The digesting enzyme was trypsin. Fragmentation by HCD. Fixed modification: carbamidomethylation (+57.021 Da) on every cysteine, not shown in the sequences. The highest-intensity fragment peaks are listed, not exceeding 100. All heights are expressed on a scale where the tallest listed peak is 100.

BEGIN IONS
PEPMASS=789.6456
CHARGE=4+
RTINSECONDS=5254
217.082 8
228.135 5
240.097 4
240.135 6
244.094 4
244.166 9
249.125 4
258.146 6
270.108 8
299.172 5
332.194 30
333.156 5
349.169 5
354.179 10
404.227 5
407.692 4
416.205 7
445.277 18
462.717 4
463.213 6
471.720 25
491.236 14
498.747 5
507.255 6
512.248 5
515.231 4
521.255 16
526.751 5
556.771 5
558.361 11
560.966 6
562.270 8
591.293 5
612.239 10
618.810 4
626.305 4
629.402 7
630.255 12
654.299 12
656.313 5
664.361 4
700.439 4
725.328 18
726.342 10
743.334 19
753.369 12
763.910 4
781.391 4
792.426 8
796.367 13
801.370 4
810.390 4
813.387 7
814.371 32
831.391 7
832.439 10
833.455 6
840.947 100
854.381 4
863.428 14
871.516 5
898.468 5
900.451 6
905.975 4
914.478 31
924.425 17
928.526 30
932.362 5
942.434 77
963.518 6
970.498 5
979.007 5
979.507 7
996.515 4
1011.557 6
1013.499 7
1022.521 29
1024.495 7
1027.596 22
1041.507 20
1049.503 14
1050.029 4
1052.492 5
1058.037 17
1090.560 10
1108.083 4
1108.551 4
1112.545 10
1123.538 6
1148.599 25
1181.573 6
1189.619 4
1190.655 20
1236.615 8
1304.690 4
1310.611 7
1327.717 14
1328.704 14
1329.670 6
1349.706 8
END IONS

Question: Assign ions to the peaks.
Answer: y3 = 332.194; y4 = 445.277; y5 = 558.361; y6 = 629.402; y7 = 700.439; y9 = 871.516; y10 = 928.526; y11 = 1027.596; y12 = 1190.655; y13 = 1327.717; y13^2+ = 664.361; y15^2+ = 763.910; y16^2+ = 792.426; y17^2+ = 840.947; y17^3+ = 560.966; y18^2+ = 914.478; y19^2+ = 979.007; y20^2+ = 1022.521; y21^2+ = 1058.037; b4 = 515.231; b5 = 630.255; b6 = 743.334; b7 = 814.371; b7^2+ = 407.692; b8 = 942.434; b8^2+ = 471.720; b9 = 1041.507; b9^2+ = 521.255; b10 = 1112.545; b10^2+ = 556.771; y2-17 = 258.146; y17-17^2+ = 832.439; y18-17^2+ = 905.975; y19-17^2+ = 970.498; y20-18^2+ = 1013.499; b5-18 = 612.239; b6-18 = 725.328; b7-18 = 796.367; b8-18 = 924.425; b8-18^2+ = 462.717; b8-17^2+ = 463.213; b9-18^2+ = 512.248; b11-18 = 1181.573; b11-18^2+ = 591.293; b12-18 = 1310.611; internal SE = 217.082; internal QV = 228.135; internal TF = 249.125; internal AQV = 299.172; internal PGAQ = 354.179; internal PGAQH = 491.236; internal PGAQHY = 654.299; y19^2+ 13C = 979.507

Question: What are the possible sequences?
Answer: ETFHDIAQVASEFPGAQHYVGGNAALIGQK
Probability: 99%